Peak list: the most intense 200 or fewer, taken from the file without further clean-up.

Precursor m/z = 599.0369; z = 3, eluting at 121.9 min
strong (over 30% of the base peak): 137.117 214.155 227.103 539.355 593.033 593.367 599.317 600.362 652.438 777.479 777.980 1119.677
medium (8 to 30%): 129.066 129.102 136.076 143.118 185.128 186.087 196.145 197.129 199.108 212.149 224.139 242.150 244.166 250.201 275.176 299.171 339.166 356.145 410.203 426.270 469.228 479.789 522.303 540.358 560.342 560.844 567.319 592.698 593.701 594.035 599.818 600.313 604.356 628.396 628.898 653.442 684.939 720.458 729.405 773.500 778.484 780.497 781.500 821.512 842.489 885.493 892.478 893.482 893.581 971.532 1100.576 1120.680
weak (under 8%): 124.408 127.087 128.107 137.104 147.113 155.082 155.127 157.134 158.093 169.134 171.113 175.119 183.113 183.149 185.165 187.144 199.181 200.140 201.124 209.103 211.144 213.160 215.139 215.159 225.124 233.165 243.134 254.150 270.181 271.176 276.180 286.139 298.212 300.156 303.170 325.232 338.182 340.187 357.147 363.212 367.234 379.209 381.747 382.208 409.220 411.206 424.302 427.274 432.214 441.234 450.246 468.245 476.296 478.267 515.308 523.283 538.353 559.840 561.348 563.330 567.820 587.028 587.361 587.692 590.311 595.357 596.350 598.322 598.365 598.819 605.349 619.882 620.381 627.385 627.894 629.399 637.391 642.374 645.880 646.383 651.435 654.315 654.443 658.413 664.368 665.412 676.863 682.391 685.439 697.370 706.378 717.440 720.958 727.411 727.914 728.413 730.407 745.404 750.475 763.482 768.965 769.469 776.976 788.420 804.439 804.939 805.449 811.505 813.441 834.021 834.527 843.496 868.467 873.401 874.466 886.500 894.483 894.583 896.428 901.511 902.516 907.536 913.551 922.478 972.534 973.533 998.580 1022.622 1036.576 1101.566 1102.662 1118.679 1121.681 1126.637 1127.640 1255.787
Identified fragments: [(185.128, "y1 +R[Label:13C(6)15N(4)]"), (298.212, "y2 +L"), (426.270, "y3 +Q"), (539.355, "y4 +L"), (270.181, "y4++"), (652.438, "y5 +I"), (780.497, "y6 +Q"), (893.581, "y7 +L"), (1022.622, "y8 +E"), (1119.677, "y9 +P"), (560.342, "y9++"), (1255.787, "y10 +K[Label:13C(6)15N(2)]"), (628.396, "y10++"), (684.939, "y11++ +L"), (720.458, "y12++ +A"), (777.479, "y13++ +N"), (834.021, "y14++ +I"), (242.150, "b2 +QI"), (768.965, "y13-NH3++"), (224.139, "b2-H2O"), (225.124, "b2-NH3"), (338.182, "b3-H2O"), (339.166, "b3-NH3"), (409.220, "b4-H2O"), (410.203, "b4-NH3"), (522.303, "b5-H2O"), (523.283, "b5-NH3"), (658.413, "b6-H2O"), (885.493, "b8-NH3"), (998.580, "b9-NH3"), (1126.637, "b10-NH3"), (563.330, "b10-H2O++"), (214.155, "a2"), (593.033, "parent-H2O+++"), (158.093, "internal NA-CO"), (186.087, "internal NA"), (199.108, "internal PE-CO"), (215.139, "internal EL-CO"), (227.103, "internal PE"), (243.134, "internal EL"), (250.201, "internal LK[Label:13C(6)15N(2)]"), (299.171, "internal INA"), (340.187, "internal PEL"), (363.212, "internal K[Label:13C(6)15N(2)]PE"), (468.245, "internal PELQ"), (476.296, "internal LK[Label:13C(6)15N(2)]PE"), (215.159, "a2 13C"), (411.206, "b4-NH3 13C"), (427.274, "y3 13C"), (540.358, "y4 13C"), (560.844, "y9++ 13C"), (561.348, "y9++ 13C2"), (593.367, "parent-H2O+++ 13C"), (593.701, "parent-H2O+++ 13C2"), (594.035, "parent-H2O+++ 13C3"), (628.898, "y10++ 13C"), (629.399, "y10++ 13C2"), (653.442, "y5 13C"), (654.443, "y5 13C2"), (685.439, "y11++ 13C"), (720.958, "y12++ 13C"), (769.469, "y13-NH3++ 13C"), (777.980, "y13++ 13C"), (778.484, "y13++ 13C2"), (781.500, "y6 13C"), (834.527, "y14++ 13C"), (886.500, "b8-NH3 13C"), (894.583, "y7 13C"), (1120.680, "y9 13C"), (1121.681, "y9 13C2"), (1127.640, "b10-NH3 13C")]
Call: QINALK[Label:13C(6)15N(2)]PELQILQLR[Label:13C(6)15N(4)] (secure, 99%)
Modifications: a heavy SILAC label on K6 and a heavy SILAC label on R15; Matched intensity: 54%; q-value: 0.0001; Order not fixed by the main ion series: none

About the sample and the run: The specimen is from Drosophila melanogaster. Recorded for this sample: strain: S2R+; material: cells; silac mix: Hakai knockdown (heavy) vs lacZ control knockdown (light), forward. Digestion enzyme: trypsin. Recorded with HCD fragmentation (instrument: Q Exactive Plus).